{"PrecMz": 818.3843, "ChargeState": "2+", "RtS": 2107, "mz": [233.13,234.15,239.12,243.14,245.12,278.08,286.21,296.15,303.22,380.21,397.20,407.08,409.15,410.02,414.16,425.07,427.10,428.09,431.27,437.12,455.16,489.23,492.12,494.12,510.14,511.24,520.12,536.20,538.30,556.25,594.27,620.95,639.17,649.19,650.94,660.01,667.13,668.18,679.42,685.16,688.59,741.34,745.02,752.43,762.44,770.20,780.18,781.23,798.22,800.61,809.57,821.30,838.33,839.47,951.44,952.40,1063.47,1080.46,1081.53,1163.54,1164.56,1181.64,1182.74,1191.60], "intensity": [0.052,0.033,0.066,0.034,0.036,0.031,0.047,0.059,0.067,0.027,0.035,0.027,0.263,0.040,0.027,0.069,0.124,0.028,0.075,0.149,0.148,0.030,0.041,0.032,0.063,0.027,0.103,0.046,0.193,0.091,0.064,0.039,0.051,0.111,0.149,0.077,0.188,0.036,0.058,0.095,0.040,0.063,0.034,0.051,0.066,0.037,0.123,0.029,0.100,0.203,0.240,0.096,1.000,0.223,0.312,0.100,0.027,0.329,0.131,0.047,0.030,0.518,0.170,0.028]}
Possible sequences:
1. EMGHTELPFYQQR | 99%
PTMs: none | Molecular formula: C72H106N20O22S | Mass error: +1.8 ppm | Share of listed intensity explained: 69% | Bonds covered: 8 of 12 | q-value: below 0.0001 | Source protein: Uncharacterized protein YjoA (yjoA, O34334) | Residues: 141-153 | Precursor neutral mass: 1634.754 Da
Interpreted peaks:
233.13  a2
243.14  b2-H2O
303.22  y2
414.16  y3-NH3
427.10  a4
431.27  y3
437.12  b4-H2O
455.16  b4
556.25  b5
594.27  y4
650.94  y10-H2O(2+)
667.13  b6-H2O or b11(2+)
685.16  b6
741.34  y5
780.18  b7-H2O
781.23  b7-H2O isotope
798.22  b7
809.57  p-H2O(2+)
821.30  y6-NH3
838.33  y6
839.47  y6 isotope
951.44  y7
952.40  y7 isotope
1063.47  y8-NH3
1080.46  y8
1081.53  y8 isotope
1163.54  y9-H2O
1181.64  y9
1182.74  y9 isotope

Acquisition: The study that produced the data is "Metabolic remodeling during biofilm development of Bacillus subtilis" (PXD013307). The biological material was derived from Bacillus subtilis subsp. subtilis NCIB 3610 = ATCC 6051 = DSM 10. The digest was prepared with trypsin. Fragmentation by HCD. Fragment m/z values are accurate only to about 0.5.